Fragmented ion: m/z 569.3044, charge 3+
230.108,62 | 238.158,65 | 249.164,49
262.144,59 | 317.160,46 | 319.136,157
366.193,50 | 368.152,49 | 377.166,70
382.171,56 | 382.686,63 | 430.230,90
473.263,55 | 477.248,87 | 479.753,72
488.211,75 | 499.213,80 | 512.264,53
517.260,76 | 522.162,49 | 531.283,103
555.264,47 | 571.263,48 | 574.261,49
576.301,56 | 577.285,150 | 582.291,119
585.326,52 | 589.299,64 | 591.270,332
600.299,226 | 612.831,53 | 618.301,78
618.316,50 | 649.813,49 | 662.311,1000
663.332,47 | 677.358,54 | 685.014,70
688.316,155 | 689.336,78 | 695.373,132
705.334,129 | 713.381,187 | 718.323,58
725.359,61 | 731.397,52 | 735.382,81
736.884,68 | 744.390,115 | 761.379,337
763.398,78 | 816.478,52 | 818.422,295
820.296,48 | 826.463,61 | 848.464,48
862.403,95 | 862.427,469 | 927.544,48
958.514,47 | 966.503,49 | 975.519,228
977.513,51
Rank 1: SLQTSTILTVADNSGAK - 0.99
Monoisotopic mass: 1704.8894 Da | Intensity explained: 47% | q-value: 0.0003 | Species: Candidatus Lokiarchaeum | Neutral mass: 1704.891 Da | Order not fixed by the main ion series: S1-T4, D12-K17
Peaks accounted for: 430.230 [b4], 479.753 [y10-17^2+], 517.260 [b5], 591.270 [y6], 600.299 [b6-18], 618.316 [b6], 662.311 [y7], 713.381 [b7-18], 731.397 [b7], 744.390 [y15-18^2+], 761.379 [y8], 826.463 [b8-18], 862.427 [y9], 975.519 [y10]

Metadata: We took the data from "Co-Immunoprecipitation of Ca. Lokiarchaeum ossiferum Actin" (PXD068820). The sample under study is from Candidatus Lokiarchaeum ossiferum. Recorded for this sample: material: formaldehyde-crosslinked cell lysate; treatment: IgG beads (control); extract: immunoprecipitation, on-bead digest. Cleavage enzyme: trypsin. The data come from timsTOF HT.